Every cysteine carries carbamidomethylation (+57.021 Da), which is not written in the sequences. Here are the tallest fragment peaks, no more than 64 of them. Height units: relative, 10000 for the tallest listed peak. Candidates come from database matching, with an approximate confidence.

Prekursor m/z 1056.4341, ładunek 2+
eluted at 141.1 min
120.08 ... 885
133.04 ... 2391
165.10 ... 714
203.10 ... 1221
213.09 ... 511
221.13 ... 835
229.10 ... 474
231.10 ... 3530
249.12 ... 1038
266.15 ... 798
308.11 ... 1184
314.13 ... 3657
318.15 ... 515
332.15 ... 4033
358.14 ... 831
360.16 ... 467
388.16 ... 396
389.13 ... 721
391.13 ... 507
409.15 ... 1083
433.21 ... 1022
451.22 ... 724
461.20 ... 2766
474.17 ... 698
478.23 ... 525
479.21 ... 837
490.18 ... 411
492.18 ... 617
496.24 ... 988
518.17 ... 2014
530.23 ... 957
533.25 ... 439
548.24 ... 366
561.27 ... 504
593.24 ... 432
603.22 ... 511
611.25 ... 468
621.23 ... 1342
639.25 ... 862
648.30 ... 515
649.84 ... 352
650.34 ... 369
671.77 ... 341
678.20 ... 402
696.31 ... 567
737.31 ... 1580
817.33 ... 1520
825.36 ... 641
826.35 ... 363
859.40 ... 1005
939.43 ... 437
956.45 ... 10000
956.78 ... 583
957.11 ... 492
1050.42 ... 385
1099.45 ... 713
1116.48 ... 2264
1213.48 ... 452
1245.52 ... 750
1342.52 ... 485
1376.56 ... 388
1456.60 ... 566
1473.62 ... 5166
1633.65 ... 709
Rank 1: TETFCPMECPPNSHYEL 0.99
Mods: only the fixed ones | Molecular formula: C90H130N22O31S3 | Error: +4.8 ppm | Matched intensity: 79% | Bond coverage: 11 of 16 | Source protein: IgGFc-binding protein (FCGBP, Q9Y6R7) | Protein's organism: Homo sapiens | Observed mass: 2110.854 Da | Order not fixed by the main ion series: T1-E2, P11-N12, H14-L17
Annotated peaks: 561.27 y4, 648.30 y5, 859.40 y7, 956.45 y8, 1116.48 y9, 1245.52 y10, 1376.56 y11, 1473.62 y12, 737.31 y12++, 1633.65 y13, 817.33 y13++, 231.10 b2, 332.15 b3, 479.21 b4, 639.25 b5, 939.43 y8-NH3, 1099.45 y9-NH3, 213.09 b2-H2O, 314.13 b3-H2O, 461.20 b4-H2O, 621.23 b5-H2O, 203.10 a2, 451.22 a4, 611.25 a5, 221.13 TF-CO internal, 229.10 PM internal, 249.12 TF internal, 308.11 FC internal, 358.14 PME internal, 389.13 CPM internal, 409.15 TFC internal, 518.17 CPME internal, 533.25 PPNSH internal, 696.31 PPNSHY internal, 120.08 immonium F, 133.04 immonium C(cam)

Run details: The sample was sourced from Homo sapiens. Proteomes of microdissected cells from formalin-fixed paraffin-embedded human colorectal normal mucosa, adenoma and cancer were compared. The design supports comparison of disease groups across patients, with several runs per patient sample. Experimental condition: material: colorectal tissue, microdissected cells (FFPE); clinical group: adenoma. The spectra were recorded with HCD fragmentation.